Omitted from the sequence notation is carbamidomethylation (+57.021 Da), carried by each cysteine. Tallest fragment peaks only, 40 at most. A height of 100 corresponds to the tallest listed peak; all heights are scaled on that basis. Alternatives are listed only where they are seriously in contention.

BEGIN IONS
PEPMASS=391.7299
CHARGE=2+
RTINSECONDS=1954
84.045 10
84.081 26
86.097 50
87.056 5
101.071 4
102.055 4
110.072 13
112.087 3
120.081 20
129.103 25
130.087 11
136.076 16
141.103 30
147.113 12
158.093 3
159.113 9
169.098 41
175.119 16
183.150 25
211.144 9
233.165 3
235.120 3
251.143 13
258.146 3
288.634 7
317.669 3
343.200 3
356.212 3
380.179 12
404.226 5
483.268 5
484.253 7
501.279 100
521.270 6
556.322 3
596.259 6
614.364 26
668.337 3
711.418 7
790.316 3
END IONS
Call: APLPTQR
Match confidence: 99%
Chemical formula: C34H59N11O10 | Mass error: +0.8 ppm | Bond coverage: 5 of 6 | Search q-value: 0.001 | Observed mass: 781.445 Da | Order not shown by the fragments: T5-Q6
Assignments:
| m/z | ion |
|---|---|
| 175.119 | y1 |
| 404.226 | y3 |
| 501.279 | y4 |
| 251.143 | y4(2+) |
| 614.364 | y5 |
| 711.418 | y6 |
| 356.212 | y6(2+) |
| 169.098 | b2 |
| 158.093 | y1-NH3 |
| 483.268 | y4-H2O |
| 484.253 | y4-NH3 |
| 141.103 | a2 |
| 183.150 | int PL-CO |
| 211.144 | int PL |
| 84.045 | imm Q-NH3 |
| 86.097 | imm L/I |
| 101.071 | imm Q |
| 112.087 | imm R-NH3 |

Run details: The analysed material came from Bombyx mori. Recorded for this sample: material: whole animal; time: pupa, day 3 post-pupation; stage: pupa. The digesting enzyme was trypsin. The mass spectrometer used was Orbitrap Exploris 480, with HCD as the fragmentation method.